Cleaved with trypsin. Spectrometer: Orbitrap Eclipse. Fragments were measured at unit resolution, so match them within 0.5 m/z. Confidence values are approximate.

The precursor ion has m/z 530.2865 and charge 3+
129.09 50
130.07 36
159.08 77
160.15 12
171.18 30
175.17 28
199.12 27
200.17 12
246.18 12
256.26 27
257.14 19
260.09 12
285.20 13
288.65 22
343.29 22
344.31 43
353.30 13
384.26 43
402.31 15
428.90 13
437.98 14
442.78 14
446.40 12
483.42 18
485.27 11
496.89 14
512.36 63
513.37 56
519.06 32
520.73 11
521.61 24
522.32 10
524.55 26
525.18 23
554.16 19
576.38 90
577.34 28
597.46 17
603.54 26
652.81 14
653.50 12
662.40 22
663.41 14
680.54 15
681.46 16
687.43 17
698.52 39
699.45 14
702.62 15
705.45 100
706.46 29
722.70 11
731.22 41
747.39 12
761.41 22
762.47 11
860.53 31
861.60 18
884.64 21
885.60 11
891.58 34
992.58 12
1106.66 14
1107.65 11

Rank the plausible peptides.
KGVVVNTWEGSKER
Confidence: 99%

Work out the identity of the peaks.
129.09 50 ?
130.07 36 ?
159.08 77 imm. W
160.15 12 ?
171.18 30 ?
175.17 28 y1
199.12 27 ?
200.17 12 ?
246.18 12 ?
256.26 27 ?
257.14 19 ?
260.09 12 ?
285.20 13 b3
288.65 22 ?
343.29 22 ?
344.31 43 ?
353.30 13 y6 2+
384.26 43 b4
402.31 15 ?
428.90 13 ?
437.98 14 ?
442.78 14 b8 2+
446.40 12 y7 2+
483.42 18 b5
485.27 11 ?
496.89 14 y8 2+
512.36 63 ?
513.37 56 ?
519.06 32 ?
520.73 11 ?
521.61 24 ?
522.32 10 ?
524.55 26 precursor-H2O 3+
525.18 23 ?
554.16 19 y9 2+
576.38 90 y5
577.34 28 y5 M+1
597.46 17 b6
603.54 26 y10 2+
652.81 14 y11 2+
653.50 12 ?
662.40 22 ?
663.41 14 ?
680.54 15 ?
681.46 16 ?
687.43 17 y6-H2O
698.52 39 b7
699.45 14 b7 M+1
702.62 15 y12 2+
705.45 100 y6
706.46 29 y6 M+1
722.70 11 ?
731.22 41 y13 2+
747.39 12 ?
761.41 22 ?
762.47 11 ?
860.53 31 ?
861.60 18 ?
884.64 21 b8
885.60 11 b8 M+1
891.58 34 y7
992.58 12 y8
1106.66 14 y9
1107.65 11 y9 M+1

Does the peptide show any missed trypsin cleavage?
2, after K1 and K12.

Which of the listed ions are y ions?
y1, y5, y6, y7, y8, y9, y10, y11, y12 and y13.

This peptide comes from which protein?
Ribosomal protein RPL27 (TGRH88_068330, A0A7J6K221), residues 22 to 35.